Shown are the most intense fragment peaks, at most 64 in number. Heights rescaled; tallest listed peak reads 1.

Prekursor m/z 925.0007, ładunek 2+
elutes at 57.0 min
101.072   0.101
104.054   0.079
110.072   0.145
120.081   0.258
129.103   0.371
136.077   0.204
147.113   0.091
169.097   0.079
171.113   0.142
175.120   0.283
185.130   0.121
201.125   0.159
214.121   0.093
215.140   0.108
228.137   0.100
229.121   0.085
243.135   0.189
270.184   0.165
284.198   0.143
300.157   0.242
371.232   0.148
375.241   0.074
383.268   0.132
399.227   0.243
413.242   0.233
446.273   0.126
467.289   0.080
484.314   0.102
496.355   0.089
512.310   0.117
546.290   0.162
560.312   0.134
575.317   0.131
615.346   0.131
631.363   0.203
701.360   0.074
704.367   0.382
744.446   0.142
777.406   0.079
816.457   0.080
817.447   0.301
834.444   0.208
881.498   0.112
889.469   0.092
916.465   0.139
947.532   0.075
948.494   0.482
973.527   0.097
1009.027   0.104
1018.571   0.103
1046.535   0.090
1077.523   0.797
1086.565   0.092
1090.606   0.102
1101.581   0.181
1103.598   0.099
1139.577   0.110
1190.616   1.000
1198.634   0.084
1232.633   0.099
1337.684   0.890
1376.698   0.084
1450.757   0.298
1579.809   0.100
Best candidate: VGLELFLEMLEEAVTR
Match probability: 99%
Modifications: none; Molecular formula: C83H137N19O26S; Precursor mass error: +9.0 ppm; Explained intensity: 63%; Bonds covered: 12 of 15; Protein: Transcription-repair-coupling factor (mfd, Q72AT7); Protein's organism: Nitratidesulfovibrio vulgaris; Residues whose order the peaks leave open: V1-L3, V14-T15
Matched peaks: 1190.616 y10+; 1337.684 y11+; 1077.523 y9+; 948.494 y8+; 704.367 y6+; 129.103 a2+; 817.447 y7+; 1450.757 y12+; 175.120 y1+; 120.081 imm F; 399.227 b4+; 300.157 GLE internal; 413.242 GLEL internal; 243.135 LE internal; 270.184 b3+; 201.125 VT internal; 371.232 a4+; 171.113 GL internal; 575.317 y5+; 446.273 y4+; 512.310 b5+; 215.140 LE-CO internal; 484.314 a5+; 1579.809 y13+; 104.054 imm M; 375.241 y3+

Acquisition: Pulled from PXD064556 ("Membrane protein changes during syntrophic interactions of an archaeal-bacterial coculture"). The study's record names Nitratidesulfovibrio vulgaris str. Hildenborough and Methanococcus maripaludis S2. Sample conditions: material: whole cells; medium: CCMA medium, anaerobic, 37 °C; time: stationary phase. The proteins had been digested by trypsin. How were the spectra acquired? On Orbitrap Exploris 480, using HCD.